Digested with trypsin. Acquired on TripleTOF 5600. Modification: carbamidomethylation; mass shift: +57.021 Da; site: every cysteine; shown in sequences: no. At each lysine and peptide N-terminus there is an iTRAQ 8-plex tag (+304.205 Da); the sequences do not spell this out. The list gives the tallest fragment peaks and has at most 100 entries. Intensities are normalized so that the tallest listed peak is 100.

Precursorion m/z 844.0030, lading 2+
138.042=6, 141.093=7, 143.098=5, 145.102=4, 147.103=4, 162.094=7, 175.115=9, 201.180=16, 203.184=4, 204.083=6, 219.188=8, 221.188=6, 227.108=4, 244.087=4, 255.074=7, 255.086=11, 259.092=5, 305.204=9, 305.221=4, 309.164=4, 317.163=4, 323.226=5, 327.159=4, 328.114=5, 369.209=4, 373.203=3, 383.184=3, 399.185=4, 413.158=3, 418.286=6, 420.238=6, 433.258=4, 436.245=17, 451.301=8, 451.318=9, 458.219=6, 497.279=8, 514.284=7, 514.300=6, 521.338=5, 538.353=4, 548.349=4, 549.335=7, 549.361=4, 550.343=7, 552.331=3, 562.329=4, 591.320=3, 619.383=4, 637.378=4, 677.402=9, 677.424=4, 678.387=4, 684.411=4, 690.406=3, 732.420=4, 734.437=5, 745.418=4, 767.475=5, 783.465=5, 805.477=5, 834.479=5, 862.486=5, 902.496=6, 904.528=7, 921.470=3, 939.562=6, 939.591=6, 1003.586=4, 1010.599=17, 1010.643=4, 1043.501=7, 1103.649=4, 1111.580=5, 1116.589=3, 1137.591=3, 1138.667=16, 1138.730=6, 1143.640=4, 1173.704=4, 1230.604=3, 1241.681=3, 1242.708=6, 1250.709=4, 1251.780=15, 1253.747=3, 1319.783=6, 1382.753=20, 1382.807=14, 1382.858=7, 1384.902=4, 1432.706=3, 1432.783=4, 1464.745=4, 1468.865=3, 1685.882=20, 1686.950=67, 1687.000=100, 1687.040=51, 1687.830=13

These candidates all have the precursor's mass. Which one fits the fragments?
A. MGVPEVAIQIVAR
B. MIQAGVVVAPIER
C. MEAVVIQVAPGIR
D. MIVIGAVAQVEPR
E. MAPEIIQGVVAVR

B.

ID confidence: 99%
Identified fragments:
| m/z | ion |
|---|---|
| 433.258 | y_8-NH3++ |
| 436.245 | b_1+ |
| 497.279 | y_4-NH3+ |
| 514.300 | y_4+ |
| 521.338 | a_2+ |
| 549.335 | b_2+ |
| 677.402 | b_3+ |
| 684.411 | y_6+ |
| 783.465 | y_7+ |
| 904.528 | b_6+ |
| 939.562 | y_9+ |
| 1003.586 | b_7+ |
| 1010.599 | y_10+ |
| 1138.667 | y_11+ |
| 1173.704 | b_9+ |
| 1253.747 | b_10-NH3+ |
| 1687.000 | p+ |